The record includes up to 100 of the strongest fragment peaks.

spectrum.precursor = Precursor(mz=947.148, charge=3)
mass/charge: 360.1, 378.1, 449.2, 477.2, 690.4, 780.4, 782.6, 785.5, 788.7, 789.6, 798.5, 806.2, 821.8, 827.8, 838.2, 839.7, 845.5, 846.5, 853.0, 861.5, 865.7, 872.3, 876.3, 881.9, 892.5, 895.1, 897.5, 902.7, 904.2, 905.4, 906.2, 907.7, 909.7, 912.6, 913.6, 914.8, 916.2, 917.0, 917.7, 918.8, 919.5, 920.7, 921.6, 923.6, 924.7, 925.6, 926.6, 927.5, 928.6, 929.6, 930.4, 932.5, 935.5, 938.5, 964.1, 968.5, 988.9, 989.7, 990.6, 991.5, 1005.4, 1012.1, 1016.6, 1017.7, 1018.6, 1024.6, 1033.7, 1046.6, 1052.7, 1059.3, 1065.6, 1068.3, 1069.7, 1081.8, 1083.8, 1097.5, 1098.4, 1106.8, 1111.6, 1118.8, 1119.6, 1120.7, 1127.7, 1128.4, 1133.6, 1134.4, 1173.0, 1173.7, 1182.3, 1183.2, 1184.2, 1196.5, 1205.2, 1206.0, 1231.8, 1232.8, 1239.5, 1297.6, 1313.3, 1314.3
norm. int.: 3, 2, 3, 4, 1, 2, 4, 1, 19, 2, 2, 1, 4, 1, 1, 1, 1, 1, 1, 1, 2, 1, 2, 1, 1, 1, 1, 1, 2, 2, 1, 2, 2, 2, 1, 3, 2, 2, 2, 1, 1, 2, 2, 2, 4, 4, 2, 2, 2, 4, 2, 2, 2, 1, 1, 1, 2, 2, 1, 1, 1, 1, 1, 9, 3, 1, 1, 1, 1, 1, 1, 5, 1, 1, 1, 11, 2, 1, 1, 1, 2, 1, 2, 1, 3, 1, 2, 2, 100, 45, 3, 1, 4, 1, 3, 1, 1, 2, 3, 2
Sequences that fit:
1) ITYVPMTGGAPSMVTVDGTDTETRLVK (prob. 0.99)
Elemental formula: C122H203N31O42S2
Backbone bonds with an ion: 6 of 26
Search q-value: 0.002
From protein: Tenascin (Tnc, Q80YX1)
Position in protein: 1651-1677
Taxon: Mus musculus
Residues the ladder does not order: I1-T2, G8-K27
Fragment ions: b3-H2O at 360.1, b4 at 477.2, y23^3 at 788.7, y20^2 at 1017.7, y21^2 at 1068.3, y22^2 at 1133.6, y23^2 at 1182.3, y24^2 at 1231.8, y25^2 at 1313.3

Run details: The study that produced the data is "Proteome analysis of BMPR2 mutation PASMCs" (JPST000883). The sample was prepared from Mus musculus. Experimental condition: material: pulmonary artery smooth muscle cells; treatment: hypoxia. The proteins underwent trypsin digestion. For these measurements the instrument was Orbitrap Fusion ETD. Expect fragment mass errors of up to 0.5 m/z.